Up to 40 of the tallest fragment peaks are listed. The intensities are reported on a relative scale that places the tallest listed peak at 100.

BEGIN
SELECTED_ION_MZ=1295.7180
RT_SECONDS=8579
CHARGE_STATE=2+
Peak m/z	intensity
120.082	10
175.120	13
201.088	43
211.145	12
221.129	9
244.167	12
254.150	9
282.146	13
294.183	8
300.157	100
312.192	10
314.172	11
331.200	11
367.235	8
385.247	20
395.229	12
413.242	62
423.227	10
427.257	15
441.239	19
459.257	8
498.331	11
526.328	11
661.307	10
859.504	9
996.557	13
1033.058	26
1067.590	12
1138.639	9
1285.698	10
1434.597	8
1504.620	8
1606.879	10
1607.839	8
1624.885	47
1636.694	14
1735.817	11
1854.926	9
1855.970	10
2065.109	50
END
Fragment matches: y2 = 244.167 | y3 = 331.200 | y4 = 459.257 | y9 = 996.557 | y10 = 1067.590 | y11 = 1138.639 | y12 = 1285.698 | y15 = 1624.885 | y19 = 2065.109 | y19++ = 1033.058 | b2 = 201.088 | b3 = 300.157 | b4 = 413.242 | b5 = 526.328 | y3-NH3 = 314.172 | y15-H2O = 1606.879 | y15-NH3 = 1607.839 | b3-H2O = 282.146 | b4-H2O = 395.229 | a4 = 385.247 | a5 = 498.331 | int LP = 211.145 | int PLT-H2O = 294.183 | int PLT = 312.192 | int PLTE = 441.239 | imm(F) = 120.082
Peptide candidates:
1. EAVILPLTEPELFAAHSSLIQSPK | confident, 99%
Monoisotopic mass: 2589.4054 Da
Mass error: +6.2 ppm
Explained intensity: 80%
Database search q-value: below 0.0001
Source protein: AAA+ ATPase domain-containing protein (CAALFM_CR03640CA, Q5A026)
Location: 112-135
Organism: Candida albicans
Observed mass: 2589.421 Da
Residues the ladder does not order: E1-A2, P6-E9, P10-L12, H16-I20, P23-K24

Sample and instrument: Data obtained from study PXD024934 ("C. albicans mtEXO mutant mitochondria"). This one is from Candida albicans. Conditions of this sample: material: isolated mitochondria; extract: FASP trypsin digest. Cleavage enzyme: trypsin. MS/MS on LTQ Orbitrap Elite, fragmentation by HCD.